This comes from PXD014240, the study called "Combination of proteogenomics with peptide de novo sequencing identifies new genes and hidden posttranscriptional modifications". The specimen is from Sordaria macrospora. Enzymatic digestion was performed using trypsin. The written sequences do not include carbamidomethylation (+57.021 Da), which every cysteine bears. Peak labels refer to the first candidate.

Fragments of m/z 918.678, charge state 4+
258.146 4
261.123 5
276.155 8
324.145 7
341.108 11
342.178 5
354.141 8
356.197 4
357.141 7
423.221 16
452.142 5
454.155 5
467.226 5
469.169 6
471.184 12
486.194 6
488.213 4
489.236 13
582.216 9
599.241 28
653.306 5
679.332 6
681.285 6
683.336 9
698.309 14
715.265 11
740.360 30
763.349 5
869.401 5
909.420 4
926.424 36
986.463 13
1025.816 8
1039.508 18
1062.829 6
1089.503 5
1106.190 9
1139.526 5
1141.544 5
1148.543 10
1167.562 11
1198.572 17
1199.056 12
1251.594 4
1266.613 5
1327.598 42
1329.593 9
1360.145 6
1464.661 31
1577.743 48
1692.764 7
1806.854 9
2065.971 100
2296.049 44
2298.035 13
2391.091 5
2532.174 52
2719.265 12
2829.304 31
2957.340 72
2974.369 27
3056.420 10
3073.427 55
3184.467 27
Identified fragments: {"y2-H2O": 258.15, "int(PY)": 261.12, "y2": 276.16, "int(WH)": 324.15, "y5++": 342.18, "b3": 357.14, "y3": 423.22, "b4-NH3": 454.16, "int(HVTE)": 467.23, "b4": 471.18, "int(DQNQ)": 486.19, "int(PYLD)": 489.24, "b5-NH3": 582.22, "b5": 599.24, "b6-NH3": 681.29, "y5": 683.34, "b6": 698.31, "y6": 740.36, "y7": 869.40, "y8": 926.42, "y9": 1039.51, "y18-NH3++": 1089.50, "y19-H2O++": 1139.53, "y19++": 1148.54, "y10": 1167.56, "y21++": 1266.61, "y11": 1327.60, "y12": 1464.66, "y13": 1577.74, "y14": 1692.76, "y17": 2065.97, "y19": 2296.05, "y21": 2532.17, "y23-NH3": 2829.30, "y24-NH3": 2957.34, "y24": 2974.37, "y25-NH3": 3056.42, "y25": 3073.43, "y26-NH3": 3184.47}
Peptide candidates:
- [Acetyl]-ADQNQVQQWHVTEPYLDLHCQLGEGPYFEK (very high, 99%)
Mods: acetylation on the N-terminus
Monoisotopic mass: 3670.6787 Da
Intensity explained: 81%
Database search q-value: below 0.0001
Organism: Sordaria macrospora
Precursor neutral mass: 3670.683 Da
Order taken from the database: A1-Q3, Q7-W9, H10-V11, T12-E13, P14-L16, P26-Y27, E29-K30